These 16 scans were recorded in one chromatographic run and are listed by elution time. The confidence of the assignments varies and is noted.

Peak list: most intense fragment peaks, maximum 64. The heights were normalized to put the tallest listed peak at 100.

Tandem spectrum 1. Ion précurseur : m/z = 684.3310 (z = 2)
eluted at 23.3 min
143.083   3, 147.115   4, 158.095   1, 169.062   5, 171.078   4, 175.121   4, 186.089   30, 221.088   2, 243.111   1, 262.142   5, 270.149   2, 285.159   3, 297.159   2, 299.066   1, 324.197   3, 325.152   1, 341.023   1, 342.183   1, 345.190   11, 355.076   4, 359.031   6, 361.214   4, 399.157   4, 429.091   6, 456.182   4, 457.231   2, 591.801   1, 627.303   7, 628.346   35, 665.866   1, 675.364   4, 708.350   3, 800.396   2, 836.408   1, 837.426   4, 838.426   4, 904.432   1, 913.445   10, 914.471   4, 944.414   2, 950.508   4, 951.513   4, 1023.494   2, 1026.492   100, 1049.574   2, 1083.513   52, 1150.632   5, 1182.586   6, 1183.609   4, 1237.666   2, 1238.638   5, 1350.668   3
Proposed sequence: GQVGP[Oxidation]P[Oxidation]GDP[Oxidation]GLP[Oxidation]GR
Posterior probability: 75%
Alternative assignments: another sequence or form 25%
Precursor neutral mass: 1366.647 Da
Peak annotations:
143.083 → internal GP[Oxidation]-CO
158.095 → a2
169.062 → b2-NH3
171.078 → internal GP[Oxidation]
175.121 → y1
186.089 → b2
270.149 → internal VGP[Oxidation]
285.159 → b3
325.152 → b4-NH3
342.183 → b4
345.190 → y3
399.157 → internal P[Oxidation]P[Oxidation]GD
457.231 → y9^2+
591.801 → y12^2+
628.346 → y6
800.396 → y8
913.445 → y9
1023.494 → b11
1026.492 → y10
1083.513 → y11
1182.586 → y12

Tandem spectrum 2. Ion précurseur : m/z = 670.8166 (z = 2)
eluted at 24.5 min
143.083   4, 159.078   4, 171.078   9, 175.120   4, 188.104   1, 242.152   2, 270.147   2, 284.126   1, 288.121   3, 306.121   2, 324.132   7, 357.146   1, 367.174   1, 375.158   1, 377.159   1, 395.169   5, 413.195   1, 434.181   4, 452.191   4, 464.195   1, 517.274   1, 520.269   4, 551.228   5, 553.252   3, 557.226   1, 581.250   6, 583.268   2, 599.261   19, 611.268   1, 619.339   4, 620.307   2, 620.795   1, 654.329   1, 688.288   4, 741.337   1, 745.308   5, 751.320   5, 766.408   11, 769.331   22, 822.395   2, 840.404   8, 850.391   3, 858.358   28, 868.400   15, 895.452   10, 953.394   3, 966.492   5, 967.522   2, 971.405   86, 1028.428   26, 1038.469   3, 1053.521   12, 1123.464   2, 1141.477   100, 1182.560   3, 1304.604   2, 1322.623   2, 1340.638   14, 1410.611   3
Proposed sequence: TGESAEFVC[Carbamidomethyl]K[Carbamidomethyl]R
Posterior probability: 40%
Alternative assignments: another sequence or form 60%
Precursor neutral mass: 1339.619 Da
Peak annotations:
159.078 → b2
175.120 → y1
288.121 → b3
357.146 → b4-H2O
520.269 → y3
557.226 → b6-H2O
583.268 → y9-NH3^2+
619.339 → y4
766.408 → y5
895.452 → y6
966.492 → y7
1053.521 → y8
1182.560 → y9
1340.638 → precursor

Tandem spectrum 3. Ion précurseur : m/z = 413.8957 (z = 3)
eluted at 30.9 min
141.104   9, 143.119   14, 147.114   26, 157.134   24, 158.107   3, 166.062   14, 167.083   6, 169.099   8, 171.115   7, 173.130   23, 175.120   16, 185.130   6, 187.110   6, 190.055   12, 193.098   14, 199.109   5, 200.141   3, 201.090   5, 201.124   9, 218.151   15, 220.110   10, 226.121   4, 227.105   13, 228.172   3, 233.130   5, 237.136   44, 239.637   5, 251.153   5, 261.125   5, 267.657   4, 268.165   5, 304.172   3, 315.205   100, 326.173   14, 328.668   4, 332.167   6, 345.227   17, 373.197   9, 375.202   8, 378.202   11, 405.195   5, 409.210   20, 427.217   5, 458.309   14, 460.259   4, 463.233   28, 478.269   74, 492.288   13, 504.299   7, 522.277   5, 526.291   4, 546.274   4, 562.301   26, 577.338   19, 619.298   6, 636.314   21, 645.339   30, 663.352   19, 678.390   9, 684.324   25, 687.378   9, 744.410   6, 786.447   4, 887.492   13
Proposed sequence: VHPQ[Deamidated]VTVYPAK
Posterior probability: 98%
Formula: C58H90N14O16; Matched intensity: 57%; Cleavages seen: 8 of 10; Protein's organism: Homo sapiens; Precursor neutral mass: 1238.665 Da
Peak annotations:
141.104 → internal PA-CO
147.114 → y1
158.107 → y3^2+
169.099 → internal PA
199.109 → internal PQ[Deamidated]-CO
200.141 → y2-H2O
201.124 → y2-NH3
218.151 → y2
227.105 → internal PQ[Deamidated]
233.130 → internal YP-CO
237.136 → b2
239.637 → y4^2+
261.125 → internal YP
315.205 → y3
326.173 → internal PQ[Deamidated]V
373.197 → b7-NH3^2+
460.259 → y4-H2O
463.233 → b4
478.269 → y4
526.291 → internal PQ[Deamidated]VTV
562.301 → b5
577.338 → y5
645.339 → b6-H2O
663.352 → b6
678.390 → y6
744.410 → b7-H2O

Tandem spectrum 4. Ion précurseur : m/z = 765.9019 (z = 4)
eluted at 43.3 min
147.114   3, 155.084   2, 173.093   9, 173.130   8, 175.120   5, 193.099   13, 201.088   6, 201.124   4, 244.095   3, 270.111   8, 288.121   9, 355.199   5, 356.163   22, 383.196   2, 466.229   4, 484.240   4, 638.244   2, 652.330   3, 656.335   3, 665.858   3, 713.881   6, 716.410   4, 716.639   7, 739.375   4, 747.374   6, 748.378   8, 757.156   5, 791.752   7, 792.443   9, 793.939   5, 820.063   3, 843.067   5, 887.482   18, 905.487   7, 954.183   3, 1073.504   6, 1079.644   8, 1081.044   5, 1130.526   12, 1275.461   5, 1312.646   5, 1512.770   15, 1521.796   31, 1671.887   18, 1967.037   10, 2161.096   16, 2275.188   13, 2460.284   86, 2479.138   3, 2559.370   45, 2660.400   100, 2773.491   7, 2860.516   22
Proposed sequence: EASITVSVLH[Carbamidomethyl]GTHSGPSYTPVPGSTRPIR
Posterior probability: 20%
Alternative assignments: EASITVSVLHGTH[Carbamidomethyl]SGPSYTPVPGSTRPIR 15%; another sequence or form 65%
Precursor neutral mass: 3059.578 Da
Peak annotations, taking the likeliest candidate:
155.084 → internal GP
173.093 → a2
173.130 → internal SI-CO
175.120 → y1
201.088 → b2
201.124 → internal SI
270.111 → b3-H2O
288.121 → b3
383.196 → b4-H2O
484.240 → b5-H2O
656.335 → y19^3+
791.752 → y22^3+
887.482 → y25^3+
954.183 → y27^3+
1079.644 → y10
1081.044 → y20^2+
1671.887 → y16
1967.037 → y19
2161.096 → y20
2275.188 → b22
2460.284 → y23
2559.370 → y24
2660.400 → y25
2773.491 → y26
2860.516 → y27

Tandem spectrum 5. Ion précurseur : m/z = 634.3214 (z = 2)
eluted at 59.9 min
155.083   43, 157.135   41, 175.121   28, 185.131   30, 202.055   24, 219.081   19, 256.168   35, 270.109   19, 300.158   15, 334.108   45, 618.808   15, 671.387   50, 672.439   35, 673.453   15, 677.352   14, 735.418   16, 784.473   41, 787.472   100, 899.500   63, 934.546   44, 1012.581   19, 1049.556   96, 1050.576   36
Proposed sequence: AM[Oxidation]DFN[Deamidated]GILTIR
Posterior probability: 99%
Formula: C55H90N14O18S; Matched intensity: 51%; Cleavages seen: 5 of 10; Protein's organism: Homo sapiens; Precursor neutral mass: 1266.628 Da
Peak annotations:
155.083 → b2-CH4SO
175.121 → y1
219.081 → b2
270.109 → b3-CH4SO
334.108 → b3
672.439 → y6
787.472 → y7
934.546 → y8
1049.556 → y9

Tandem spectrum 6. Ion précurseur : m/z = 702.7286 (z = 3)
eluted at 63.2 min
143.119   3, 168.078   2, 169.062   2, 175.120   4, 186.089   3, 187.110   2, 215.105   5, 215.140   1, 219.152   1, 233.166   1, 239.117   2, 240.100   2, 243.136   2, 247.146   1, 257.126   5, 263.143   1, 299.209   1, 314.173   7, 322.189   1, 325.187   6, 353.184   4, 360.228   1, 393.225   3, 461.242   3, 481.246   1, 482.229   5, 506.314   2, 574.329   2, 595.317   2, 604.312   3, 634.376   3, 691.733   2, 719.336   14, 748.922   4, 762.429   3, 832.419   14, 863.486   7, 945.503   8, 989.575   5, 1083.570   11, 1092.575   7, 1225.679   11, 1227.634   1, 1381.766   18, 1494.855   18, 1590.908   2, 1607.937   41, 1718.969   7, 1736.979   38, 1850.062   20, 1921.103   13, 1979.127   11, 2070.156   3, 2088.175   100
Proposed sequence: QGALELIKK[Acetyl]GYTQQLAFR
Posterior probability: 50%
Alternative assignments: QGALELIK[Acetyl]KGYTQQLAFR 40%
Protein's organism: Homo sapiens; Precursor neutral mass: 2105.164 Da
Peak annotations, taking the likeliest candidate:
143.119 → imm. K(ac)
168.078 → b2-H2O
169.062 → b2-NH3
175.120 → y1
186.089 → b2
215.140 → internal LE-CO
239.117 → b3-H2O
240.100 → b3-NH3
243.136 → internal LE
257.126 → b3
299.209 → internal KK[Acetyl]
314.173 → internal ALE
322.189 → y2
353.184 → b4-NH3
393.225 → y3
481.246 → b5-H2O
482.229 → b5-NH3
506.314 → y4
595.317 → b6-NH3
634.376 → y5
762.429 → y6
863.486 → y7
989.575 → y17^2+
1083.570 → y9
1381.766 → y11
1494.855 → y12
1590.908 → y13-NH3
1607.937 → y13
1718.969 → y14-H2O
1736.979 → y14
1850.062 → y15
1921.103 → y16

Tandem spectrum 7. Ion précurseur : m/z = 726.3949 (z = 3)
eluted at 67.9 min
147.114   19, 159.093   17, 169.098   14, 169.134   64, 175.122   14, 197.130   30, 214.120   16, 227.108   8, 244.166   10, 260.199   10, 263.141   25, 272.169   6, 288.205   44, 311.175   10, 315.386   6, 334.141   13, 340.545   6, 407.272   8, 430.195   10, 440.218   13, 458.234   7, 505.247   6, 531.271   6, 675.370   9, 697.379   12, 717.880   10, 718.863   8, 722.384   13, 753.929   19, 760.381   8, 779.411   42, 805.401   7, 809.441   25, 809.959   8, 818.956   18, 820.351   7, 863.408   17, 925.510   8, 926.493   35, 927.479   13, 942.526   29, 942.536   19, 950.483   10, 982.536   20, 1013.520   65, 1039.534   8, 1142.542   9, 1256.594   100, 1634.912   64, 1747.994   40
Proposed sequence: no confident match
Precursor neutral mass: 2176.163 Da

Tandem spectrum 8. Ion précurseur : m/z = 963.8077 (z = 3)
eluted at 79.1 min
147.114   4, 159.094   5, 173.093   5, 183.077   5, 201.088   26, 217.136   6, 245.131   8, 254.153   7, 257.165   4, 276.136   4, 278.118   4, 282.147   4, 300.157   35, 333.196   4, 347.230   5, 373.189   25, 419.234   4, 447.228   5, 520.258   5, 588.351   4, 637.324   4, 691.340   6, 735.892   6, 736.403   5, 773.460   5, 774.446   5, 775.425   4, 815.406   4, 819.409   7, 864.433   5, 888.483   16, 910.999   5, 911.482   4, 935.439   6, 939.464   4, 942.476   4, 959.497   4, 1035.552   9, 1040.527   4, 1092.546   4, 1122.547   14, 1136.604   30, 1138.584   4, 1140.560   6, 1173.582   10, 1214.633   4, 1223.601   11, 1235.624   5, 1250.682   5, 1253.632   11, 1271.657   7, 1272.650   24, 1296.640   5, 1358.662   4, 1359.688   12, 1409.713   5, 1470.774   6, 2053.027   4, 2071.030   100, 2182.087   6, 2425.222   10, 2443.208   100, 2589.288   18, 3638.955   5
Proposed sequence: EAVFPFQPGSVAEVC[Carbamidomethyl]ITFDQANLTVK with a sodium ion in place of a proton (+21.982 Da) (unlocalised)
Posterior probability: 90%
Protein's organism: Homo sapiens; Precursor neutral mass: 2888.401 Da
Peak annotations:
147.114 → y1
173.093 → a2
183.077 → b2-H2O
201.088 → b2
217.136 → internal FP-CO
245.131 → internal FP
276.136 → internal FQ
282.147 → b3-H2O
300.157 → b3
347.230 → y3
373.189 → internal PFQ
419.234 → a4
447.228 → b4
520.258 → internal FPFQ
773.460 → y7
819.409 → b7
888.483 → y8
1035.552 → y9
1136.604 → y10
1173.582 → y21^2+
1409.713 → y12
2053.027 → y19-H2O
2071.030 → y19
2425.222 → y22-H2O
2443.208 → y22

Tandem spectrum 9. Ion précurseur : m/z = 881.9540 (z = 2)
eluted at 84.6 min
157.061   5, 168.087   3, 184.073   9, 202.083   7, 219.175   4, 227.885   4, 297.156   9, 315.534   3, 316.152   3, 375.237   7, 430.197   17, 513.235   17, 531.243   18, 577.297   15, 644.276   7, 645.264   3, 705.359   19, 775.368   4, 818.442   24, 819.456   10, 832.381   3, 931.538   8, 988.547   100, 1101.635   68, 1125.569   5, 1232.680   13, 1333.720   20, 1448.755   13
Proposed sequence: [Carbamidomethyl]-GSLDTMLGLLQSDLSR
Posterior probability: 70%
Alternative assignments: another sequence or form 30%
Precursor neutral mass: 1761.893 Da
Peak annotations:
184.073 → b2-H2O
202.083 → b2
297.156 → b3-H2O
316.152 → internal SLD
375.237 → y3
430.197 → b4
513.235 → b5-H2O
531.243 → b5
577.297 → y5
644.276 → b6-H2O
705.359 → y6
775.368 → b7
818.442 → y7
832.381 → b8
931.538 → y8
988.547 → y9
1101.635 → y10
1232.680 → y11
1333.720 → y12
1448.755 → y13

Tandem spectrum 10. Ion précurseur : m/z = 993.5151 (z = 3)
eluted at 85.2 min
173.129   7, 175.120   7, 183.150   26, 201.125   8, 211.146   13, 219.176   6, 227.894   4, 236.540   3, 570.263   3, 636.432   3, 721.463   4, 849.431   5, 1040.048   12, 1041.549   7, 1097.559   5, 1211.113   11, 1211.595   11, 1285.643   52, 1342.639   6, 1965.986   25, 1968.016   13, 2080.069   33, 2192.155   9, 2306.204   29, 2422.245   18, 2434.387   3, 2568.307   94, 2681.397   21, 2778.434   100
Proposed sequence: VTPIFDNIISQGVLK[Methyl]EDVFSFYYNR
Posterior probability: 25%
Alternative assignments: VTPIFDNIISQGVLKE[Methyl]DVFSFYYNR 5%; another sequence or form 70%
Precursor neutral mass: 2977.523 Da
Peak annotations, taking the likeliest candidate:
173.129 → a2
175.120 → y1
183.150 → internal PI-CO
201.125 → b2
211.146 → internal PI
1040.048 → y17^2+
1211.113 → y20^2+
1965.986 → y16
2192.155 → y18
2306.204 → y19
2568.307 → y21
2681.397 → y22
2778.434 → y23

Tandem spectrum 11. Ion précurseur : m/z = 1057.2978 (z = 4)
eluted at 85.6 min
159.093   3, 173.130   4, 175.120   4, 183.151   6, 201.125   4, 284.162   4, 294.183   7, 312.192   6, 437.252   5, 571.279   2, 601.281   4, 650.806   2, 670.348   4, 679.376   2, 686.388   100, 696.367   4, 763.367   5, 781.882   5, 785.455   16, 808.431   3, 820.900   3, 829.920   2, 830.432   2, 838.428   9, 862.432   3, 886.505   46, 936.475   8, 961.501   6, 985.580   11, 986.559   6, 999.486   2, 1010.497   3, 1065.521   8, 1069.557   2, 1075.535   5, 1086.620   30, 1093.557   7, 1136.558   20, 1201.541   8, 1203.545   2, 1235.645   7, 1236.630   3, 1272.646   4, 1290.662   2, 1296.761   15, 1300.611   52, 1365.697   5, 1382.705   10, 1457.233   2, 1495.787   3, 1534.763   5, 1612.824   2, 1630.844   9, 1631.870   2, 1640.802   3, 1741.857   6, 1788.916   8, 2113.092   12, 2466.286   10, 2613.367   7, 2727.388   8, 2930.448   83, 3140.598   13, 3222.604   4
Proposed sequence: VTTVASHTSDSDVPSGVTEVVVK[Carbamidomethyl]LFDSDPITVTVPVEVSR
Posterior probability: 25%
Alternative assignments: VTTVASHTSDSDVPSGVTE[Carbamidomethyl]VVVKLFDSDPITVTVPVEVSR 5%; another sequence or form 70%
Precursor neutral mass: 4225.162 Da
Peak annotations, taking the likeliest candidate:
173.130 → a2
175.120 → y1
201.125 → b2
284.162 → b3-H2O
294.183 → internal PIT-H2O
312.192 → internal PIT
571.279 → internal PSGVTE
601.281 → b12^2+
650.806 → b13^2+
686.388 → y6
696.367 → b7
785.455 → y7
820.900 → b17^2+
886.505 → y8
985.580 → y9
999.486 → b10
1075.535 → b22-H2O^2+
1086.620 → y10
1201.541 → b12
1296.761 → y12
1300.611 → b13
1457.233 → b28-NH3^2+
1612.824 → b31-NH3^2+
1640.802 → b17
1741.857 → b18
2466.286 → b24
2613.367 → b25
2930.448 → b28
3140.598 → b30

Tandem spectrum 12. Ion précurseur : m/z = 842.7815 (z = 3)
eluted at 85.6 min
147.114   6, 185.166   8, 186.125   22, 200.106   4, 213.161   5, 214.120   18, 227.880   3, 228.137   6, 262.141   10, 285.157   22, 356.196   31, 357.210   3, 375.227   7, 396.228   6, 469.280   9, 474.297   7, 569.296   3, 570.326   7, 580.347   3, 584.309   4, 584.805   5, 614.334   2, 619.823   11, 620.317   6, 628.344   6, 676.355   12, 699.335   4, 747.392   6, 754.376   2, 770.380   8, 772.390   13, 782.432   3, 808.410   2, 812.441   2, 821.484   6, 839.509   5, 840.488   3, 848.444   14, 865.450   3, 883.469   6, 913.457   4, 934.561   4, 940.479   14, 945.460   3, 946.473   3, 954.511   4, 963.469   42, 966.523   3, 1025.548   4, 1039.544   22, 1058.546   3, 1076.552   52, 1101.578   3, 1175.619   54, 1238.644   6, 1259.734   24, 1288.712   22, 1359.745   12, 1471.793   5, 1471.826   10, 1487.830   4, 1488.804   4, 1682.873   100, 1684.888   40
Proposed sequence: [Carbamidomethyl]-GVAALTSDPAVQAIVLDTASDVLDK
Posterior probability: 70%
Alternative assignments: another sequence or form 30%
Precursor neutral mass: 2525.323 Da
Peak annotations:
147.114 → y1
185.166 → internal IV-CO
186.125 → a2
200.106 → internal QA
213.161 → internal IV
214.120 → b2
228.137 → internal VQ
262.141 → y2
285.157 → b3
356.196 → b4
375.227 → y3
396.228 → internal PAVQ
469.280 → b5
474.297 → y4
570.326 → b6
580.347 → internal PAVQAI
676.355 → y6
747.392 → y7
754.376 → b8-H2O
772.390 → b8
848.444 → y8
940.479 → b10
945.460 → y9-H2O
963.469 → y9
1039.544 → b11
1058.546 → y10-H2O
1076.552 → y10
1175.619 → y11
1238.644 → b13
1288.712 → y12
1359.745 → y13

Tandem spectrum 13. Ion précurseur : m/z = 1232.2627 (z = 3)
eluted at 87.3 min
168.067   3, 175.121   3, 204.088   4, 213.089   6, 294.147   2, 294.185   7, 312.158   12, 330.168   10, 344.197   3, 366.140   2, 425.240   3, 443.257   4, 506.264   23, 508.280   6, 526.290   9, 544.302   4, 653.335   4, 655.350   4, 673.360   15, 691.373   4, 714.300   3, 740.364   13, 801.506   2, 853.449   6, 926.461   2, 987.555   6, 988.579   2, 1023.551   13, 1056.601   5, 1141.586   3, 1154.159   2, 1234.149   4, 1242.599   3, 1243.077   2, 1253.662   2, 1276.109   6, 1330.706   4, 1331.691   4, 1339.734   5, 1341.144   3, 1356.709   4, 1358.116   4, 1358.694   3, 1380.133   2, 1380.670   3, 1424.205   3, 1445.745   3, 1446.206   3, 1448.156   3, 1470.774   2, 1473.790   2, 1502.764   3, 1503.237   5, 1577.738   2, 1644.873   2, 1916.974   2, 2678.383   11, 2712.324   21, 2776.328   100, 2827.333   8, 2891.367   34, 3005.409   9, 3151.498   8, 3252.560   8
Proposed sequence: ETVLTFIDPEGSEVDM[Oxidation]VEEIDH[Carbamidomethyl]IGIISFPDFK
Posterior probability: 30%
Alternative assignments: ETVLTFIDP[Oxidation]EGSEVDMVEEIDH[Carbamidomethyl]IGIISFPDFK 10%; another sequence or form 60%
Precursor neutral mass: 3693.766 Da
Peak annotations, taking the likeliest candidate:
213.089 → b2-H2O
294.185 → y2
312.158 → b3-H2O
330.168 → b3
425.240 → b4-H2O
443.257 → b4
506.264 → y4
526.290 → b5-H2O
544.302 → b5
653.335 → y5
673.360 → b6-H2O
691.373 → b6
740.364 → y6
853.449 → y7
1023.551 → y9
1330.706 → y11
1380.133 → y24-NH3^2+
1445.745 → y12
2712.324 → y24-CH4SO
2776.328 → y24
2827.333 → y25-CH4SO
2891.367 → y25
3151.498 → y27
3252.560 → y28

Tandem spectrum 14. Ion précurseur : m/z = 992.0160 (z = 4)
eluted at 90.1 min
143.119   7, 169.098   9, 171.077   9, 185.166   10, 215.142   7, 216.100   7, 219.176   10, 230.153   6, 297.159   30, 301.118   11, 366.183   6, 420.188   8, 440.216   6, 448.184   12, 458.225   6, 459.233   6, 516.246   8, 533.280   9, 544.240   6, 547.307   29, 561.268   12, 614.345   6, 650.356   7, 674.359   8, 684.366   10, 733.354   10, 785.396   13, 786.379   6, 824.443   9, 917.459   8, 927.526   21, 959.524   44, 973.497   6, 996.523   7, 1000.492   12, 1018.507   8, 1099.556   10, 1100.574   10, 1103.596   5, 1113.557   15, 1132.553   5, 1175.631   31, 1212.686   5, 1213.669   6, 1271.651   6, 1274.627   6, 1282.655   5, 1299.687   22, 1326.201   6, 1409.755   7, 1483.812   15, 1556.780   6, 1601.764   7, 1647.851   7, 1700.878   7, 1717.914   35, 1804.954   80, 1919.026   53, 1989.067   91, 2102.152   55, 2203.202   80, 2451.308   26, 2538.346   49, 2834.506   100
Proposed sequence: ADNFLLENTLPAQSTFTLAISAYALSLGDK[Methyl]THPQFR
Posterior probability: 85%
Alternative assignments: another sequence or form 15%
Formula: C180H278N46O55; Matched intensity: 79%; Cleavages seen: 23 of 35; Protein's organism: Homo sapiens; Precursor neutral mass: 3964.035 Da
Peak annotations:
169.098 → internal PA
215.142 → internal TL
216.100 → internal NT
297.159 → internal PAQ
301.118 → b3
420.188 → a4
448.184 → b4
458.225 → internal LENT
544.240 → b5-NH3
547.307 → y4
561.268 → b5
650.356 → y11^2+
674.359 → b6
684.366 → y5
785.396 → y6
786.379 → b7-NH3
917.459 → b8
927.526 → y7
959.524 → y17^2+
1000.492 → b9-H2O
1018.507 → b9
1099.556 → y9
1113.557 → b10-H2O
1175.631 → y21^2+
1282.655 → b12-NH3
1299.687 → y11
1483.812 → y13
1700.878 → y15-NH3
1717.914 → y15
1804.954 → y16
1989.067 → y18
2102.152 → y19
2203.202 → y20
2451.308 → y22
2538.346 → y23
2834.506 → y26

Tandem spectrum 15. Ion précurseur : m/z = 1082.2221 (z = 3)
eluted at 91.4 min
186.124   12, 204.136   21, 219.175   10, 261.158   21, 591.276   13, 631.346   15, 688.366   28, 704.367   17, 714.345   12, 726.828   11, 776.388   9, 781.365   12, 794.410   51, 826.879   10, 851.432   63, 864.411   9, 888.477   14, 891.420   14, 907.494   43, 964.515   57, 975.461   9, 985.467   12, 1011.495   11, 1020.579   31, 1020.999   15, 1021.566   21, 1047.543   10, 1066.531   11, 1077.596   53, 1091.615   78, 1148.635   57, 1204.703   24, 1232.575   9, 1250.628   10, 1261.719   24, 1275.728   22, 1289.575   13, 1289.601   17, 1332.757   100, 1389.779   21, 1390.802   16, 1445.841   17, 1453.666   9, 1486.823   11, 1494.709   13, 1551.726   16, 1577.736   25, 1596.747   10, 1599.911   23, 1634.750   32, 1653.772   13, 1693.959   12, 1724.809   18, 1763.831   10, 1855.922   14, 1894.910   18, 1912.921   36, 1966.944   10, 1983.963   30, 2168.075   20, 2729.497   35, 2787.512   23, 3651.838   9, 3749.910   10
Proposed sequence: NKDQEVNFQE[Carbamidomethyl]YVTFLGALALIYNEALKG
Posterior probability: 70%
Alternative assignments: another sequence or form 30%
Precursor neutral mass: 3243.644 Da
Peak annotations:
186.124 → y2-H2O
204.136 → y2
631.346 → y6
714.345 → b6
726.828 → b11^2+
776.388 → y7-H2O
794.410 → y7
826.879 → b13^2+
891.420 → b14-H2O^2+
907.494 → y8
975.461 → b8
985.467 → b16^2+
1020.579 → y9
1020.999 → b17^2+
1091.615 → y10
1204.703 → y11
1275.728 → y12
1289.575 → b10
1332.757 → y13
1445.841 → y14
1551.726 → b12
1634.750 → b13-H2O
1693.959 → y16
1894.910 → b15-H2O
1912.921 → b15

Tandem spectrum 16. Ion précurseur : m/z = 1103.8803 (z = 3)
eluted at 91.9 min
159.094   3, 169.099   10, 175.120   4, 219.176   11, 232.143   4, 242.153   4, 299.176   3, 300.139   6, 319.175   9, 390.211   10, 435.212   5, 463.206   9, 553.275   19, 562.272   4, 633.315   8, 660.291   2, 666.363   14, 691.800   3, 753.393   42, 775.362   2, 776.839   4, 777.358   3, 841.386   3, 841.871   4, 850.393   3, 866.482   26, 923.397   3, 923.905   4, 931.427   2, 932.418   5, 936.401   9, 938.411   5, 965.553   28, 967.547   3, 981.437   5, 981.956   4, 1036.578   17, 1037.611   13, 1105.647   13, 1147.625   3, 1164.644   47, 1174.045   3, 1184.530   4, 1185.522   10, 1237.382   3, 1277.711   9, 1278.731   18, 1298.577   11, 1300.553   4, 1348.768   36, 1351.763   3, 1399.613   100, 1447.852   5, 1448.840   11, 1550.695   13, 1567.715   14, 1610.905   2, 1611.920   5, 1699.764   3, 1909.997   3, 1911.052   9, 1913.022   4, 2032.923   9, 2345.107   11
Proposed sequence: [Acetyl]-MTQIMFETFNVPAM[Oxidation]YVAIQAVLSLYASGR
Posterior probability: 45%
Alternative assignments: [Acetyl]-MTQIM[Oxidation]FETFNVPAMYVAIQAVLSLYASGR 15%; [Acetyl]-MTQIMFETFNVP[Oxidation]AMYVAIQAVLSLYASGR 10%; [Acetyl]-M[Oxidation]TQIMFETFNVPAMYVAIQAVLSLYASGR 5%; another sequence or form 25%
Precursor neutral mass: 3308.619 Da
Peak annotations, taking the likeliest candidate:
169.099 → internal PA
175.120 → y1
232.143 → y2
242.153 → internal QI
299.176 → internal QAV
319.175 → y3
390.211 → y4
553.275 → y5
666.363 → y6
753.393 → y7
866.482 → y8
923.397 → b7
965.553 → y9
1036.578 → y10
1147.625 → y11-NH3
1164.644 → y11
1277.711 → y12
1348.768 → y13
1447.852 → y14
1610.905 → y15
1699.764 → b14
2032.923 → b17
2345.107 → b20

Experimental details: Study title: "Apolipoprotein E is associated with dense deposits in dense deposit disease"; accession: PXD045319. The sample is from Homo sapiens. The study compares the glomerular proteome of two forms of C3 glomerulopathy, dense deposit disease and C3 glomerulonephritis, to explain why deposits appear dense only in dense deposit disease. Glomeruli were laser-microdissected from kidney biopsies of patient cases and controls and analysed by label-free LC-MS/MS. Conditions of this sample: material: laser-microdissected glomeruli (FFPE kidney biopsy); clinical group: C3 glomerulonephritis. Enzyme: trypsin.